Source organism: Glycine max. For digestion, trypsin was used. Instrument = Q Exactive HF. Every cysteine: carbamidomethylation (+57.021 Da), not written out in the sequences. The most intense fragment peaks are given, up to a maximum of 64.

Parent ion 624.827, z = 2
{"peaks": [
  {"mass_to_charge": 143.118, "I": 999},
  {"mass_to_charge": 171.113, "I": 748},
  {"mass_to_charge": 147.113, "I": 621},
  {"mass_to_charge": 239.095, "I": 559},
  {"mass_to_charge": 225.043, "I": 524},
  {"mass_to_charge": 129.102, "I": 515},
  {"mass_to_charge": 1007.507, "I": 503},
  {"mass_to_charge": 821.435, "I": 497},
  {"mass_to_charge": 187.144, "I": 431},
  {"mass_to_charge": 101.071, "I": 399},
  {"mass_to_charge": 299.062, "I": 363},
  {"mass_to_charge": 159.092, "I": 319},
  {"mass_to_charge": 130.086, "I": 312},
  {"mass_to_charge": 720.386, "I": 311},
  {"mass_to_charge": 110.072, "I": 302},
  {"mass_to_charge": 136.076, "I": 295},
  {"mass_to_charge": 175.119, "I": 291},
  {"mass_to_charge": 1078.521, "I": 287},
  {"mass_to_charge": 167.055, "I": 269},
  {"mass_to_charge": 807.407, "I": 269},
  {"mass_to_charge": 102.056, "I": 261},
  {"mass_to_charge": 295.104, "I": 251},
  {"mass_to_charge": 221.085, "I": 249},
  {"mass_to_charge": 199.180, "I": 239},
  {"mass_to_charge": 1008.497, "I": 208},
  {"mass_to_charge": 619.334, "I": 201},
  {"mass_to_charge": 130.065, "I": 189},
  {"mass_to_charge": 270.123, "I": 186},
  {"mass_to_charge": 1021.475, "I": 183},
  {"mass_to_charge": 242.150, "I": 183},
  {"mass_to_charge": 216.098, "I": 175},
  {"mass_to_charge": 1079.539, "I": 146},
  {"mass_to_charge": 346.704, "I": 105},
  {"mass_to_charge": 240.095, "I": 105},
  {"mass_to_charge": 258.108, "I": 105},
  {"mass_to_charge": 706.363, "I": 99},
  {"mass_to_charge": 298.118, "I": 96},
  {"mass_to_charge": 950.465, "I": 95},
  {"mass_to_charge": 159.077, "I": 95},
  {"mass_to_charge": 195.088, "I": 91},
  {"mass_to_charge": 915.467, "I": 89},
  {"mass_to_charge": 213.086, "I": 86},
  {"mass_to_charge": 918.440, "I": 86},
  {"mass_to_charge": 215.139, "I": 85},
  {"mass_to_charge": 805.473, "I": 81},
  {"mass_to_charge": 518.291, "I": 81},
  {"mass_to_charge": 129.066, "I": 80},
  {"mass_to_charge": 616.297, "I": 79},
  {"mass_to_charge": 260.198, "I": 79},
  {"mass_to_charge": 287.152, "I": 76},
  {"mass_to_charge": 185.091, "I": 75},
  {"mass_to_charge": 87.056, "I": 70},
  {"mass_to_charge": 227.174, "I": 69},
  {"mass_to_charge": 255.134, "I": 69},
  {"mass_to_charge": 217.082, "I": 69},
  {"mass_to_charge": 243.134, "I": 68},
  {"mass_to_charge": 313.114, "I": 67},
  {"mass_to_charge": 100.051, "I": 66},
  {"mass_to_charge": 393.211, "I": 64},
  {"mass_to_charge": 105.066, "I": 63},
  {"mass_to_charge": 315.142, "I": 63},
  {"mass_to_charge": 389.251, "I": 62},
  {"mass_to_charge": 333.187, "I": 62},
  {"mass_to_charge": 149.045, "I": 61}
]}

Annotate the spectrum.
143.118  a2
171.113  b2
1007.507  y9
821.435  y7
720.386  y6
175.119  y1
1078.521  y10
102.056  Imm-E
619.334  y5
242.150  b3
240.095  internal AGE-H2O
258.108  internal AGE
950.465  y8
518.291  y4
389.251  y3

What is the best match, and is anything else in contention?
GLAGETTTETLR
Confidence in the match: near certain, 99%

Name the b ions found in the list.
b2 and b3.